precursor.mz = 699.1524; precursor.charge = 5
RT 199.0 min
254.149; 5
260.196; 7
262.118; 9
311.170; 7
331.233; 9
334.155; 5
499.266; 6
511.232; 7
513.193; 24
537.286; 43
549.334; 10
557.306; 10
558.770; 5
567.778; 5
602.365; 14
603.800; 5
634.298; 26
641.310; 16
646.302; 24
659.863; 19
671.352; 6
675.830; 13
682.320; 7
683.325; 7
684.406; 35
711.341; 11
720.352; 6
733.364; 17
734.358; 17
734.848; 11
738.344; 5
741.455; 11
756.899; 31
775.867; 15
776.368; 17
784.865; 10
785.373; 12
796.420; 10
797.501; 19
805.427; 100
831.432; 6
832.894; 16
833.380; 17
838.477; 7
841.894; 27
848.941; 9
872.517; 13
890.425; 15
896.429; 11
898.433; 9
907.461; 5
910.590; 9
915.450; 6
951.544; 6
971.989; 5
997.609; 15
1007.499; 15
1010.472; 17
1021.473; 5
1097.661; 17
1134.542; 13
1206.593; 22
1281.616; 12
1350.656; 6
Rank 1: FNGGGHINHSIFWTNLSPN[+0.9840]GGGEPKGELLEAIK (0.90)
Elemental formula: C157H235N43O48
Calculated monoisotopic mass: 3490.7270 Da
Mass error: -0.4 ppm
Intensity explained: 55%
Cleavages seen: 15 of 32
Source protein: Superoxide dismutase [Mn], mitochondrial (SOD2, P04179)
Position in protein: 90-122
Residues whose order the peaks leave open: F1-N2, G3-I7, N8-S10, N19-E23, P24-K25, G26-E30, I32-K33
Fragment matches:
mz,ion
260.20,y2
262.12,b2
331.23,y3
334.16,int. FW
511.23,b10++
513.19,int. PN[+0.9840]GGGE
537.29,y16+++
549.33,y10++
558.77,b11-H2O++
567.78,b11++
641.31,b12++
683.33,b7
734.36,b13++
756.90,y15++
775.87,b14-H2O++
776.37,b14-NH3++
784.87,b14++
785.37,b14++ isotope
796.42,y16-H2O++
805.43,y16++
832.89,b15-H2O++
833.38,b15-NH3++
841.89,b15++
848.94,y17++
872.52,y8
898.43,b16++
1021.47,b10
1097.66,y10
1134.54,b11
1281.62,b12

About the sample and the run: This sample is of Homo sapiens origin. Conditions of this sample: material: high-grade serous ovarian tumour tissue; clinical group: high-grade serous ovarian cancer. Protease used: trypsin. These are HCD spectra.